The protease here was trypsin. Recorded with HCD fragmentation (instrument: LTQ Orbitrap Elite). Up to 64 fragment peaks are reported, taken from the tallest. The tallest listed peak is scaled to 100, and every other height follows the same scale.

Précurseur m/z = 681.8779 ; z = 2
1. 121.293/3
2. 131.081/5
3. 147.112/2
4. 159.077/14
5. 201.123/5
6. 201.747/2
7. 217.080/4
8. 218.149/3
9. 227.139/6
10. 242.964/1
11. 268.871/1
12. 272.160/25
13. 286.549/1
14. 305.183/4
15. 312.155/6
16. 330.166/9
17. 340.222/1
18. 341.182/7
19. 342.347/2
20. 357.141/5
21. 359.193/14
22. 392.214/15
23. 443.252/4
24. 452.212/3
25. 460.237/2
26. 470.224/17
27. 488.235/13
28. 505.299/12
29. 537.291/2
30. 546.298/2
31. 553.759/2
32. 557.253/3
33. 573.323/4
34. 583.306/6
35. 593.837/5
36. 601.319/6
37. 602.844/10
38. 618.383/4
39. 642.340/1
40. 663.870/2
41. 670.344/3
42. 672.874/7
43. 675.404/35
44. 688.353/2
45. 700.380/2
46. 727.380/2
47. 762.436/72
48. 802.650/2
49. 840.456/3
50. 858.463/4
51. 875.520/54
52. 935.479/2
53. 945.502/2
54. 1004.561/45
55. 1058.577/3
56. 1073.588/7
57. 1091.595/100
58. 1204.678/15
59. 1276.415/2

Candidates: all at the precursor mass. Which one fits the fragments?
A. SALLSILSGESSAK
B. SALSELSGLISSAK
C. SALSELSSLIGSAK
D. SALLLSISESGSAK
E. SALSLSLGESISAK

B, which is SALSELSGLISSAK. b and y ions that find a matching peak: 11 for A, 22 for B, 18 for C, 10 for D and 15 for E.

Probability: 0.99
Fragment matches:
131.081 a2
147.112 y1
159.077 b2
201.123 y2-NH3
217.080 int SE
218.149 y2
272.160 b3
305.183 y3
312.155 int LSE-H2O
330.166 int LSE
341.182 b4-H2O
359.193 b4
392.214 y4
443.252 int LSEL
460.237 a5
470.224 b5-H2O
488.235 b5
505.299 y5
537.291 y11-H2O 2+
546.298 y11 2+
573.323 a6
583.306 b6-H2O
593.837 y12-H2O 2+
601.319 b6
602.844 y12 2+
618.383 y6
670.344 b7-H2O
672.874 p-H2O 2+
675.404 y7
688.353 b7
762.436 y8
858.463 b9
875.520 y9
1004.561 y10
1058.577 b11
1073.588 y11-H2O
1091.595 y11
1204.678 y12